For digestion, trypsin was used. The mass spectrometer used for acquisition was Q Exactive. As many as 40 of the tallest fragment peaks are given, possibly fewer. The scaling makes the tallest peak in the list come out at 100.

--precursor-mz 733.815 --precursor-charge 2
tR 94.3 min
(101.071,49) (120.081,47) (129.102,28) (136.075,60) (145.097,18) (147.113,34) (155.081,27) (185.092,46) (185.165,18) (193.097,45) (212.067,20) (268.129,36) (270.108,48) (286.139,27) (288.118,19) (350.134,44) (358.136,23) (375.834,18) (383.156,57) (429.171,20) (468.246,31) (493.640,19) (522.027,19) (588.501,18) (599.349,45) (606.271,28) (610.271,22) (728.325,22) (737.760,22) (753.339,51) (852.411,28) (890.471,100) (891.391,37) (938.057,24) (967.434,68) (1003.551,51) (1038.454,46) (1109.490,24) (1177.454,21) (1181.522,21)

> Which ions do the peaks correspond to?
imm(Q) = 101.071, imm(F) = 120.081, y1-H2O = 129.102, imm(Y) = 136.075, y1 = 147.113, b2-H2O = 212.067, b3 = 358.136, b4 = 429.171, y4 = 468.246, y10-H2O++ = 610.271, y6 = 728.325, y7 = 891.391, y8 = 1038.454, y9 = 1109.490

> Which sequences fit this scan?
DNQAFYEMSSFK
ID confidence: very strong

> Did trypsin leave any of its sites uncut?
There are none.

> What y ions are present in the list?
y1, y4, y6, y7, y8 and y9.

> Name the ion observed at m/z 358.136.
At m/z 358.136: b3, corresponding to the first 3 residues (DNQ), charge 1+.

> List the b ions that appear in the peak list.
b3 and b4.